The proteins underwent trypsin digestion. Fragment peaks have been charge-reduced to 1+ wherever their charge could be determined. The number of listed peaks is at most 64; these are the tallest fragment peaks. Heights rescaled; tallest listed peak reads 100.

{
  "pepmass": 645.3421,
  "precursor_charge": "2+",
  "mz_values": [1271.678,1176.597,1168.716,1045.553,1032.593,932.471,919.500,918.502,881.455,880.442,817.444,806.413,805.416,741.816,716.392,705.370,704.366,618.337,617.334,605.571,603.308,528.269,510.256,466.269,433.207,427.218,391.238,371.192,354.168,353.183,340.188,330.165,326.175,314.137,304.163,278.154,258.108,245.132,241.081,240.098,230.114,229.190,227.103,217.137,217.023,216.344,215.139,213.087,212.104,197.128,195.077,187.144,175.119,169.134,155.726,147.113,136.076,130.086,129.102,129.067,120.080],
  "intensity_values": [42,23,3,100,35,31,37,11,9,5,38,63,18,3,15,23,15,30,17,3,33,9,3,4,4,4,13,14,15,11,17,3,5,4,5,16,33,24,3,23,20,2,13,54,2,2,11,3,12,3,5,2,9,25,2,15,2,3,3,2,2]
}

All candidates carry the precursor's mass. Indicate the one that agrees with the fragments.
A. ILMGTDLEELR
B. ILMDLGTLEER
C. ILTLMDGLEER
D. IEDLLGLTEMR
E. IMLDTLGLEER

Chosen: E (IMLDTLGLEER). How many b and y ions match? 3 for A, 7 for B, 5 for C, 2 for D and 10 for E.

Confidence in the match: 99%
Peak annotations:
ion	m/z
y1	175.119
y2	304.163
y3	433.207
y5	603.308
y6	716.392
y7	817.444
y8	932.471
y9	1045.553
y10	1176.597
b2	245.132
a2	217.137
int LDT	330.165